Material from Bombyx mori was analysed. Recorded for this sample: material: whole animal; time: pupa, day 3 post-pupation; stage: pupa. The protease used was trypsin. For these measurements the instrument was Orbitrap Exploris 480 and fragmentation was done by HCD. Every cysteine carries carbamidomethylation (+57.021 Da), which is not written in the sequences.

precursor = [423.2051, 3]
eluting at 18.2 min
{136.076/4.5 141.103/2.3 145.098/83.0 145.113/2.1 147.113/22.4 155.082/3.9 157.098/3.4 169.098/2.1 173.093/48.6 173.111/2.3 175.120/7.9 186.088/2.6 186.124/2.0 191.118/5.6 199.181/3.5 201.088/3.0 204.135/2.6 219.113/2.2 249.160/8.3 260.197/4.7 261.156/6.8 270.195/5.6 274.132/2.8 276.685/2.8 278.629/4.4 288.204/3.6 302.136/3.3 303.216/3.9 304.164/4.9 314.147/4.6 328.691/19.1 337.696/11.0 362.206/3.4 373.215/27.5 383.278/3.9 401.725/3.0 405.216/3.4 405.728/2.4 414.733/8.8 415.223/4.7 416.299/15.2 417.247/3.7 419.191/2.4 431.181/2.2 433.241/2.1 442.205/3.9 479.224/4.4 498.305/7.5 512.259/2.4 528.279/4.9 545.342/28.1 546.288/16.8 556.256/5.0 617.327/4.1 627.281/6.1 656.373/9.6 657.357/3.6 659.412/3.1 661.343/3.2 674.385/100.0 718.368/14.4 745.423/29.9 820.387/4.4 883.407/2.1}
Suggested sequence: GVGPHSDGQATGGK
How sure: secure
Mods: none; Formula: C51H82N18O20; Calculated mass: 1266.5953 Da; Error: -1.4 ppm; Explained intensity: 17%; Source protein: Bacterial surface antigen (D15) domain-containing protein (101738224, A0A8R2AJZ2); Residues: 353-366; Taxon: Bombyx mori; Order not shown by the fragments: G1-V2, G3-P4, S6-Q9
Annotated peaks: 147.113 y1, 157.098 b2, 173.093 y4-NH3++, 186.124 a3, 204.135 y2, 261.156 y3, 362.206 y4, 433.241 y5, 479.224 y10++, 556.256 y12++, 820.387 y9
Likely also present: TAEELRK/2 at m/z 423.74, with 302.136 b3, 303.216 y2, 416.299 y3, 431.181 b4, 545.342 y4, 674.385 y5, 745.423 y6